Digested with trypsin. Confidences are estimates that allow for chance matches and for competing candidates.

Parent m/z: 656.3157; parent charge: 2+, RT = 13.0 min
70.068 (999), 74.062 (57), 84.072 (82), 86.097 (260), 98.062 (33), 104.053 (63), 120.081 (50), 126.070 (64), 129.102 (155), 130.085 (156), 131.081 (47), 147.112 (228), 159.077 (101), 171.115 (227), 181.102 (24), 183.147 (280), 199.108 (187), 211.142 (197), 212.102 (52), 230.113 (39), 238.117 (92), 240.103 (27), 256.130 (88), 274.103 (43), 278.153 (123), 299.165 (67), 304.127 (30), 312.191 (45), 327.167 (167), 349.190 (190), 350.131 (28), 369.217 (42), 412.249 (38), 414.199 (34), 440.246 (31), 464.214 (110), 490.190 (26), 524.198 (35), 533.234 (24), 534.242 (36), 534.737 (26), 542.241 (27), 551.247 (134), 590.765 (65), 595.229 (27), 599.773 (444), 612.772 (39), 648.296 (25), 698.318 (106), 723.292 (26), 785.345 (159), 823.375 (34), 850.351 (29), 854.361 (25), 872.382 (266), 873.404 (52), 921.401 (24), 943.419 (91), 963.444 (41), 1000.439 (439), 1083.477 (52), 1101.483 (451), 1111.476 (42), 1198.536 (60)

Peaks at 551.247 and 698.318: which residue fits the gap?
With a residue mass of 147.068, phenylalanine (F) matches the gap of 147.071.

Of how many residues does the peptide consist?
13 residues.

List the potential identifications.
LPTGASSFSDAMK
Chance of being right: 99%

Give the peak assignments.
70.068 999 ?
74.062 57 Imm-T
84.072 82 ?
86.097 260 Imm-L/I
98.062 33 ?
104.053 63 Imm-M
120.081 50 Imm-F
126.070 64 ?
129.102 155 y1-H2O+
130.085 156 y1-NH3+
131.081 47 TG-CO internal
147.112 228 y1+
159.077 101 TG internal
171.115 227 PT-CO internal
181.102 24 ?
183.147 280 a2+
199.108 187 PT internal
211.142 197 b2+
212.102 52 TGA-H2O internal
230.113 39 TGA internal
238.117 92 PTG-H2O internal
240.103 27 ?
256.130 88 PTG internal
274.103 43 SDA internal
278.153 123 y2+
299.165 67 ?
304.127 30 ?
312.191 45 b3+
327.167 167 PTGA internal
349.190 190 y3+
350.131 28 FSD internal
369.217 42 b4+
412.249 38 a5+
414.199 34 PTGAS internal
440.246 31 b5+
464.214 110 y4+
490.190 26 ?
524.198 35 ?
533.234 24 y5-H2O+
534.242 36 ?
534.737 26 ?
542.241 27 y11-H2O++
551.247 134 y5+
590.765 65 y12-H2O++
595.229 27 ?
599.773 444 y12++
612.772 39 ?
648.296 25 ?
698.318 106 y6+
723.292 26 ?
785.345 159 y7+
823.375 34 ?
850.351 29 ?
854.361 25 y8-H2O+
872.382 266 y8+
873.404 52 ?
921.401 24 ?
943.419 91 y9+
963.444 41 b10+
1000.439 439 y10+
1083.477 52 y11-H2O+
1101.483 451 y11+
1111.476 42 ?
1198.536 60 y12+

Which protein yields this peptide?
Enolase (LOC552678, A0A7M7SRI2), residues 172 to 184.